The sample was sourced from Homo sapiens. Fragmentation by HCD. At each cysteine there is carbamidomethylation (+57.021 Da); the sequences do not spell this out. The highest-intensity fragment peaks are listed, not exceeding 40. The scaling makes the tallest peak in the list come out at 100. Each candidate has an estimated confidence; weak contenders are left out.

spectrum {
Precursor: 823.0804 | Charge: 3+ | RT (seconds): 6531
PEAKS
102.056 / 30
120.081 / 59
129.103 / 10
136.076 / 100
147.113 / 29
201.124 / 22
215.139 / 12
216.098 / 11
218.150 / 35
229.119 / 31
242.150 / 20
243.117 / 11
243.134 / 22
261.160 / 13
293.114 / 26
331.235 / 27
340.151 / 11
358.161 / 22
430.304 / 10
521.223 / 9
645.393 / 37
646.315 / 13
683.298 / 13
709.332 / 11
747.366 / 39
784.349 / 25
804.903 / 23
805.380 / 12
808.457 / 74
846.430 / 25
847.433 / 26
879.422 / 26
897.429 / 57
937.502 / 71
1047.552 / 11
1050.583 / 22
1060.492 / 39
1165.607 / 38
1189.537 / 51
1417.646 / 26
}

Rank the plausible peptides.
TSDHIETLYELDIEYSQVLAK
Conf.: almost certain

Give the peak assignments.
136.076 imm. Y, 808.457 y7+, 937.502 y8+, 897.429 b8+, 1189.537 b10+, 1060.492 b9+, 1165.607 y10+, 645.393 y6+, 218.150 y2+, 229.119 internal LD, 102.056 imm. E, 147.113 y1+, 331.235 y3+, 293.114 internal YE, 879.422 b8-H2O+, 1417.646 b12+, 784.349 b7+, 201.124 y2-NH3+, 1050.583 y9+, 358.161 internal ELD, 243.134 internal IE, 683.298 b6+, 215.139 internal TL, 709.332 b12++, 340.151 internal ELD-H2O, 216.098 internal SQ, 430.304 y4+, 129.103 y1-H2O+, 521.223 internal YELD

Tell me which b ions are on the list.
b6, b7, b8, b9, b10 and b12.

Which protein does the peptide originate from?
Ferrochelatase, mitochondrial (FECH, P22830), residues 338 to 358.

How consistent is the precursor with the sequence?
Calculated m/z: 823.0795; error: +1.1 ppm.